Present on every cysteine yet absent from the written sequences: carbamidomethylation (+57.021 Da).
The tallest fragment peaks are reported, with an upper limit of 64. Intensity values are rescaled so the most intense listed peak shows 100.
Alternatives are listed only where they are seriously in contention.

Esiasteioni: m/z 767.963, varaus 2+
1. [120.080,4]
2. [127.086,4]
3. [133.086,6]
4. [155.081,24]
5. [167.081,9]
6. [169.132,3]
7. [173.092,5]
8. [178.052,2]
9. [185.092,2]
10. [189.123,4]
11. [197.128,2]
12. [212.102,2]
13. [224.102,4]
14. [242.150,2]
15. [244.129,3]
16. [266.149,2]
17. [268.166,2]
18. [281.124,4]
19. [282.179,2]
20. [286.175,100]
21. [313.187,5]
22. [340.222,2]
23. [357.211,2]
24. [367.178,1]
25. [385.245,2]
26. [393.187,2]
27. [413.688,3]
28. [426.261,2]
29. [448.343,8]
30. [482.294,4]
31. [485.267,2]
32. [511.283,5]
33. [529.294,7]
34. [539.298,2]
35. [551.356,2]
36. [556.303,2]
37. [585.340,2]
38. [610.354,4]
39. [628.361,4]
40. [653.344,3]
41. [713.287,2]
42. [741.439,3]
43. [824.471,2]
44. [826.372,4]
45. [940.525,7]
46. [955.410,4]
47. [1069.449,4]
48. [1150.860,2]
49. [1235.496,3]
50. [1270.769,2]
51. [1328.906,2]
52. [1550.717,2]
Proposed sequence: TALVSGVIQALPVPGL
Conf.: firm, 99%
Modifications: none | Cleavages seen: 9 of 15 | Source protein: Interferon-inducible GTPase 5 (Irgc, Q8C262) | Residues: 269-284 | Protein's organism: Mus musculus | Residues whose order the peaks leave open: T1-A2, S5-G6, Q9-A10, P12-P14, G15-L16
Assigned peaks: 155.08 b2-H2O, 169.13 PV-CO internal, 173.09 b2, 189.12 y2, 197.13 PV internal, 242.15 IQ internal, 244.13 VSG internal, 268.17 b3-H2O, 282.18 ALP internal, 286.18 b3, 313.19 IQA internal, 357.21 LVSG internal, 385.25 b4, 482.29 y5, 511.28 b6-H2O, 529.29 b6, 610.35 b7-H2O, 628.36 b7, 741.44 b8, 940.53 b10

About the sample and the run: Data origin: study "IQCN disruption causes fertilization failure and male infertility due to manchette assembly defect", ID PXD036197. The specimen is from Mus musculus. Recorded for this sample: strain: C57BL/6J; material: testis; time: 8 weeks of age; extract: calmodulin immunoprecipitation eluate. The peptides result from digestion with trypsin. Instrument: Q Exactive HF. Fragment m/z values are singly charged equivalents where a charge could be assigned, and as recorded otherwise.